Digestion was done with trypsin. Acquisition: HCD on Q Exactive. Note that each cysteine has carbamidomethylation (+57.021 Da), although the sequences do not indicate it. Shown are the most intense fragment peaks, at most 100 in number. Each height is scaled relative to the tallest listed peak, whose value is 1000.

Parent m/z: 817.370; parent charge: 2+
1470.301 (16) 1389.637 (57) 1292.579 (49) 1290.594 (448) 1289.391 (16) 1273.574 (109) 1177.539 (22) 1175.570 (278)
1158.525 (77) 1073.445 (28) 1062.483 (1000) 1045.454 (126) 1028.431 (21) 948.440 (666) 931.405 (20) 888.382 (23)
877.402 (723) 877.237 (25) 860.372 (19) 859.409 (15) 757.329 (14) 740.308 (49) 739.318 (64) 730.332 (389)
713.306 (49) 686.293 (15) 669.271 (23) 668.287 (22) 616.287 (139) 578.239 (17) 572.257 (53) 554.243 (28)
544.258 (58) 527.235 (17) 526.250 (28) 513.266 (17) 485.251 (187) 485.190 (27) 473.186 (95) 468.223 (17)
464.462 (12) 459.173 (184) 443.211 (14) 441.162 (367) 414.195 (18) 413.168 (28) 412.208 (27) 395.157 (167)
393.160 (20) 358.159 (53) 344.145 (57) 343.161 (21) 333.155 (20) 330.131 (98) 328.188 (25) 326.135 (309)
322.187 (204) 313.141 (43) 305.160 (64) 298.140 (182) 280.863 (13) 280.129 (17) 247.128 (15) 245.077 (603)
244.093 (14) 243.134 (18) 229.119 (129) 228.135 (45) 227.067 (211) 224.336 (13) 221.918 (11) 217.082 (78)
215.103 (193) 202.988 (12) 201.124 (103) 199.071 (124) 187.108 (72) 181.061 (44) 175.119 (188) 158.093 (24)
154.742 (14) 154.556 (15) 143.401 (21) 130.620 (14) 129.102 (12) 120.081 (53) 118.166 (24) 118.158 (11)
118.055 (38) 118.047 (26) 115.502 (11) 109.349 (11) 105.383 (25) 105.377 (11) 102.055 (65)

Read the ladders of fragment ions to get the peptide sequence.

Precursor m/z 817.370, charge 2+, neutral mass 1632.725 Da.

y ladder, read from the C-terminal end, beginning with water plus a proton (19.018):
y1 175.119: +156.101 = R
y2 322.187: +147.068 = F
y3 485.251: +163.064 = Y
y4 616.287: +131.036 = M
y5 730.332: +114.045 = N
y6 877.402: +147.070 = F
y7 948.440: +71.038 = A
y8 1062.483: +114.043 = N
y9 1175.570: +113.087 = L/I
y10 1290.594: +115.024 = D
MH+ - last y ion: 343.14 = an unresolved gap

b series, N-terminal residue first, counted from a proton (1.007):
b2 245.077: +244.070 = a gap (could be D + E, or M(+15.99) + P, in either order)
b3 344.145: +99.068 = V
b4 459.173: +115.028 = D
b5 572.257: +113.084 = L/I
b6 686.293: +114.036 = N
b7 757.329: +71.036 = A

Reading, N- to C-terminus: {244.070}VDLNAFNMYFR (unresolved stretches are given as masses). L stands for leucine or isoleucine, which have the same mass.

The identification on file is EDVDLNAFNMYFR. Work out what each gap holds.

244.070 = ED (calculated 244.070)
The whole peptide comes to 1632.724 Da, against 1632.725 measured.

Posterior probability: 0.99
Ion assignments:
- 102.055: a1+
- 120.081: immonium F
- 158.093: y1-NH3+
- 175.119: y1+
- 187.108: int(DV-CO)
- 201.124: int(DL-CO)
- 215.103: int(DV)
- 217.082: a2+
- 227.067: b2-H2O+
- 228.135: int(LN)
- 229.119: int(DL)
- 245.077: b2+
- 305.160: y2-NH3+
- 322.187: y2+
- 326.135: b3-H2O+
- 328.188: int(VDL)
- 330.131: int(DVD)
- 333.155: int(NAF)
- 343.161: int(DLN)
- 344.145: b3+
- 393.160: int(FNM)
- 414.195: int(DLNA)
- 441.162: b4-H2O+
- 443.211: int(DVDL)
- 459.173: b4+
- 468.223: y3-NH3+
- 485.251: y3+
- 544.258: a5+
- 554.243: b5-H2O+
- 572.257: b5+
- 616.287: y4+
- 668.287: b6-H2O+
- 669.271: b6-NH3+
- 686.293: b6+
- 713.306: y5-NH3+
- 730.332: y5+
- 740.308: b7-NH3+
- 757.329: b7+
- 860.372: y6-NH3+
- 877.402: y6+
- 931.405: y7-NH3+
- 948.440: y7+
- 1045.454: y8-NH3+
- 1062.483: y8+
- 1175.570: y9+
- 1273.574: y10-NH3+
- 1290.594: y10+